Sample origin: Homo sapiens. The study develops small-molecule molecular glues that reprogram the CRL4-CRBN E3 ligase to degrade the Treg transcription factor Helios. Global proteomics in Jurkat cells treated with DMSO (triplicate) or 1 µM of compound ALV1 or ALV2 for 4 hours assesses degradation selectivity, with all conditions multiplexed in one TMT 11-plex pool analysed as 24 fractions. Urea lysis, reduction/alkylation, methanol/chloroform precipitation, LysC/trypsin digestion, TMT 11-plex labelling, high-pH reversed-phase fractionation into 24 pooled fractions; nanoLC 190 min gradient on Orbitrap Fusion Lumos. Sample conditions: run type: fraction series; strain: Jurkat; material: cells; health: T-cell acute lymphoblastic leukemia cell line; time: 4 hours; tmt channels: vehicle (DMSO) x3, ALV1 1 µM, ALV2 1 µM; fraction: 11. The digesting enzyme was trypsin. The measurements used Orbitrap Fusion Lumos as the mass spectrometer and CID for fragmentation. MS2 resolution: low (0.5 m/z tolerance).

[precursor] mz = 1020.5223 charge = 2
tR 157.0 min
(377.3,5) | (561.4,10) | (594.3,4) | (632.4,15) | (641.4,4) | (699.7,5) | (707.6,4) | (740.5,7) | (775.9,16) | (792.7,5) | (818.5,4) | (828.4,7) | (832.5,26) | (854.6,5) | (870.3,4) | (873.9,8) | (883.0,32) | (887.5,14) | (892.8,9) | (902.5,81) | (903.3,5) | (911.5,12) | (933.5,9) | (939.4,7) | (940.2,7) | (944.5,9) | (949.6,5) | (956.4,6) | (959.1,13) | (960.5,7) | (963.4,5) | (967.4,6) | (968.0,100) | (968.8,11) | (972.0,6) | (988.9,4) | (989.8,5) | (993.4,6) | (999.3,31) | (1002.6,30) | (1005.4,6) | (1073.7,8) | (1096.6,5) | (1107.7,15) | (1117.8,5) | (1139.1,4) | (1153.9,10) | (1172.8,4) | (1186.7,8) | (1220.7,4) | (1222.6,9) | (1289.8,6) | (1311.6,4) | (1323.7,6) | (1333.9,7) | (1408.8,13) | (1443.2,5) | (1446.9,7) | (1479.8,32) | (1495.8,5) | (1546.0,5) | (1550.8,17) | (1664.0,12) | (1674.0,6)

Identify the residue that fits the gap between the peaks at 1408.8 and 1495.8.
Delta = 87.0; match: serine (S) (residue mass 87.0).

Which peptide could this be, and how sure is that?
1. [TMT6plex]-DLSSPSQYDTGVALTGLS: confident, 99%

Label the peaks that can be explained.
377.3 [y4]; 561.4 [y6]; 632.4 [b4]; 818.5 [y9]; 933.5 [y10]; 944.5 [b7]; 1096.6 [y11]; 1107.7 [b8]; 1222.6 [b9]; 1311.6 [y13]; 1323.7 [b10]; 1408.8 [y14]; 1479.8 [b12]; 1495.8 [y15]; 1550.8 [b13]; 1664.0 [b14]

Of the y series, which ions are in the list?
y4, y6, y9, y10, y11, y13, y14 and y15.

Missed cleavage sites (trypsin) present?
None.